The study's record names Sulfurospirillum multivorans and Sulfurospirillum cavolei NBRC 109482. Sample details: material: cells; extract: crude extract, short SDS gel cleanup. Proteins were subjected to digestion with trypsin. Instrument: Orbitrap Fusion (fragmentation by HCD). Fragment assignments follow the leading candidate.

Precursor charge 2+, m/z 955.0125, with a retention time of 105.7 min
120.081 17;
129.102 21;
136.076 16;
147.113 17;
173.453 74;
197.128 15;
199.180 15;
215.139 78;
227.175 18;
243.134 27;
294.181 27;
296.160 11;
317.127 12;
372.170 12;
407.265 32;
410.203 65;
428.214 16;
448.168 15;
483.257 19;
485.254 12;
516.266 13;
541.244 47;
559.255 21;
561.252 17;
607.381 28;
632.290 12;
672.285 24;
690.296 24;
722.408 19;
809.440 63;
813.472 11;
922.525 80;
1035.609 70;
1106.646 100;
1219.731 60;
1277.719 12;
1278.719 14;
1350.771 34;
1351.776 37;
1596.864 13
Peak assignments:
  120.081 F immonium
  129.102 y1-H2O
  147.113 y1
  199.180 IL-CO internal
  215.139 a2
  227.175 IL internal
  243.134 b2
  294.181 y2
  296.160 b3-H2O
  317.127 AGGM internal
  407.265 y3
  410.203 b5-H2O
  428.214 b5
  541.244 b6-H2O
  559.255 b6
  607.381 y5
  672.285 b7-H2O
  690.296 b7
  722.408 y6
  809.440 y7
  922.525 y8
  1035.609 y9
  1106.646 y10
  1219.731 y11
  1350.771 y12
  1351.776 y12 iso1
Interpretation: EIAGGMMLAILSDTVLFK [very high]
Mods: none
Monoisotopic mass: 1908.0100 Da
Matched intensity: 79%
Backbone bonds with an ion: 13 of 17
Protein: inorganic diphosphatase (ppa1, A0AA86ALF2)
Measured neutral mass: 1908.010 Da